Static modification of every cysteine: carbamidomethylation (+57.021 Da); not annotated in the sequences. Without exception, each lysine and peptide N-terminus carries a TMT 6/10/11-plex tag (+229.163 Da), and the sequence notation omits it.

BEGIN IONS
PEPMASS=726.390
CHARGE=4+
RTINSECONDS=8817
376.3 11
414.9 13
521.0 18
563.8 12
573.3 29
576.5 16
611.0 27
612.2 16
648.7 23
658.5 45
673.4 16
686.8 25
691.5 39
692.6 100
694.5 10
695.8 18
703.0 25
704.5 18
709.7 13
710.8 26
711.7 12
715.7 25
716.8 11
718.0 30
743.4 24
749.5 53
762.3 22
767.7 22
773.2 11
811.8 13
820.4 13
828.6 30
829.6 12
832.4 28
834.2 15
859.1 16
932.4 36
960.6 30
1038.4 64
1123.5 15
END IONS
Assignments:
376.3 → y1
414.9 → b5++
521.0 → b7++
576.5 → y8++
658.5 → y4
691.5 → b4
767.7 → y12++
820.4 → b13++
828.6 → b5
829.6 → b5 M+1
832.4 → y13++
932.4 → y15++
1038.4 → y17++ or y7
1123.5 → b18++
Shortlist:
#1 YALNHPDTVEGLVLINIDPNAK and a calcium ion in place of two protons (+37.947 Da), position not fixed by the fragments (confidence 90%)

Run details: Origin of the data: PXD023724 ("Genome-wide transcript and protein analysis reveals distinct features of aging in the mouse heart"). The sample under study is from Mus musculus. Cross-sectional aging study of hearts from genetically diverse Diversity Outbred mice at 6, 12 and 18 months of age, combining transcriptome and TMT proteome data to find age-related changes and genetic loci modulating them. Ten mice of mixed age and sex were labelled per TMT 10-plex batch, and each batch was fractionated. Digestion enzyme: trypsin. Recorded with CID fragmentation (instrument: Orbitrap Fusion). The fragment scans are low resolution (about ±0.5 m/z).